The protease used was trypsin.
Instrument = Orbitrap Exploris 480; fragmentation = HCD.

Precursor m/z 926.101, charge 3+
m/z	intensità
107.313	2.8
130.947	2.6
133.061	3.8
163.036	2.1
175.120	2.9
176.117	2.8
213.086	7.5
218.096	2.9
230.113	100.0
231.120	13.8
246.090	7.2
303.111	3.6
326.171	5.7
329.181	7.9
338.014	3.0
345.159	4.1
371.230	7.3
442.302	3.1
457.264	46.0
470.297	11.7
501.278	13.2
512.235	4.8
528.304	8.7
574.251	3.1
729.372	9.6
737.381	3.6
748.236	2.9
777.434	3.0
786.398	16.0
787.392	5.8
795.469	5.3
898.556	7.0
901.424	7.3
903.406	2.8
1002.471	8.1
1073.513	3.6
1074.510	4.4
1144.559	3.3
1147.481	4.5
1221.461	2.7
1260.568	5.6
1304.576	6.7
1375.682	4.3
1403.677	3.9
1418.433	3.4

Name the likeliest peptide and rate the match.
NMVTGAAQMDGAIIVC[Carbamidomethyl]AATDGPMPQTR (confidence 0.99)

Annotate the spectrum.
175.120 (y1) | 218.096 (a2) | 230.113 (internal TGA) | 246.090 (b2) | 303.111 (internal C[Carbamidomethyl]AA) | 329.181 (internal VTGA) | 345.159 (b3) | 501.278 (y4) | 729.372 (y6) | 786.398 (y7) | 901.424 (y8) | 1002.471 (y9) | 1073.513 (y10) | 1074.510 (y10 isotope) | 1144.559 (y11) | 1147.481 (b12) | 1260.568 (b13) | 1304.576 (y12)

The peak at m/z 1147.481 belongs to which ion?
The identity of the m/z 1147.481 peak is b12: the first 12 residues (NMVTGAAQMDGA), charge 1+.

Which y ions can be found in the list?
y1, y4, y6, y7, y8, y9, y10, y11 and y12.

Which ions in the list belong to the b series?
b2, b3, b12 and b13.

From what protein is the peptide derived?
Elongation factor Tu (tuf, Q8A463, Bacteroides thetaiotaomicron), residues 91 to 117 (shared; other genes: 1).